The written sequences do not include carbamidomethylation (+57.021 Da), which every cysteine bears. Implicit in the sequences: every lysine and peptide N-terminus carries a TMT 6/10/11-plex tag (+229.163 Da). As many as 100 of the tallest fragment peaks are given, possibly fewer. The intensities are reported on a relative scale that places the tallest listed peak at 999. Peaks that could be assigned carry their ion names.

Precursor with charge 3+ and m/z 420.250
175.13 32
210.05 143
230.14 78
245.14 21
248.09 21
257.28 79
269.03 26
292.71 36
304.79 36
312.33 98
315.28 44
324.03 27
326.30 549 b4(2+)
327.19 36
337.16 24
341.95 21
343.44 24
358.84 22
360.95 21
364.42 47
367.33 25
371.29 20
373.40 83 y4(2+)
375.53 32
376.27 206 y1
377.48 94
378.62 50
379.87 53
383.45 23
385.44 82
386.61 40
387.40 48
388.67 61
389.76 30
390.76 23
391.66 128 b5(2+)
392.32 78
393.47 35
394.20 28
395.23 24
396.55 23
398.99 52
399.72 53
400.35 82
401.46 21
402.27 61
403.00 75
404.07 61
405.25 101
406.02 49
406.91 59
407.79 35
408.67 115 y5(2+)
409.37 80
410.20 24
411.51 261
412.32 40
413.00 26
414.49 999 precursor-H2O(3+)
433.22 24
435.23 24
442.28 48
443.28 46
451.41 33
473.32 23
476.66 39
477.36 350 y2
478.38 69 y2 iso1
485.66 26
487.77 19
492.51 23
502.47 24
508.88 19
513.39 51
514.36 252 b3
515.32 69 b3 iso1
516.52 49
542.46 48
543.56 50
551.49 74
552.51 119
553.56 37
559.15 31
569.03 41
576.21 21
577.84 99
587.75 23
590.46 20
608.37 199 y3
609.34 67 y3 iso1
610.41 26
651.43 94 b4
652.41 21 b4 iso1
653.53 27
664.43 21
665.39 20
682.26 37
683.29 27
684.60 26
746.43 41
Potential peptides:
#1 NVAHMTK | fairly confident, 90%
Formula: C49[13C]8H97N13[15N]2O14S; Calculated mass: 1257.7269 Da; Cleavages seen: 5 of 6; Source protein: Cytoplasmic 60S subunit biogenesis factor ZNF622 (ZNF622, Q969S3); Observed mass: 1257.728 Da; Stretches of unproven order: N1-V2

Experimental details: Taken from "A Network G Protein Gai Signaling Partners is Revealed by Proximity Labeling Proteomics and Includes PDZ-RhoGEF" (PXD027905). The material is from Homo sapiens. The enzyme used for digestion was trypsin. Instrument: Orbitrap Fusion, CID. The fragment scans are low resolution (about ±0.5 m/z).